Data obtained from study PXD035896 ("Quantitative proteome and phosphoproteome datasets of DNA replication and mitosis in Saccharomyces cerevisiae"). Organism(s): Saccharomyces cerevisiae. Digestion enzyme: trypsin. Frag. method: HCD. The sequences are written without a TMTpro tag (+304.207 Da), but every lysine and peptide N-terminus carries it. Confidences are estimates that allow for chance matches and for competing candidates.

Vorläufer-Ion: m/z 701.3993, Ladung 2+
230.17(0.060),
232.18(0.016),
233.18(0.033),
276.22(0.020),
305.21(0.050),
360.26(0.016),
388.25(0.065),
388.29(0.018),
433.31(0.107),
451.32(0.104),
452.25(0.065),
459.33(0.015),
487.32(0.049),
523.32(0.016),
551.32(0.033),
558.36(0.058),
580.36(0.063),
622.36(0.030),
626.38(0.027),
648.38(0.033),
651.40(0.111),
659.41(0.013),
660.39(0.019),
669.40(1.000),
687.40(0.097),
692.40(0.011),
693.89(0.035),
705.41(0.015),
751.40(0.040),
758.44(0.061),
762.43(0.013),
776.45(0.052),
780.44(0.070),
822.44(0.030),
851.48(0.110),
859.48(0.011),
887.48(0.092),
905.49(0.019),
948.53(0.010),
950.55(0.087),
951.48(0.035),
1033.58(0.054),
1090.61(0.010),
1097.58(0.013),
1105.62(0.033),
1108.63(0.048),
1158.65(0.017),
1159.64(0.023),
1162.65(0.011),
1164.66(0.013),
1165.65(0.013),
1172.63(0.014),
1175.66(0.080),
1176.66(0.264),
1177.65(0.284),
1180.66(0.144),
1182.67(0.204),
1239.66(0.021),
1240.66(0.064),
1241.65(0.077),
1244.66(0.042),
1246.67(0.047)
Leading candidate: M(+15.99)VAEAEK, very high, 99%
Modifications: oxidation on M1; Formula: C48[13C]14H106N10[15N]4O19S; Calculated mass: 1400.7830 Da; Error: +0.7 ppm; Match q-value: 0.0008; Order not shown by the fragments: none
Peak annotations: {"451.32": "y_1", "580.36": "y_2", "651.40": "y_3", "780.44": "y_4", "851.48": "y_5", "950.55": "y_6", "452.25": "b_1", "551.32": "b_2", "622.36": "b_3", "751.40": "b_4", "822.44": "b_5", "951.48": "b_6", "433.31": "y_1-H2O", "762.43": "y_4-H2O", "487.32": "b_2-CH4SO", "558.36": "b_3-CH4SO", "687.40": "b_4-CH4SO", "758.44": "b_5-CH4SO", "887.48": "b_6-CH4SO", "523.32": "a_2", "669.40": "precursor-CH4SO++", "692.40": "precursor-H2O++", "305.21": "cleaved tag"}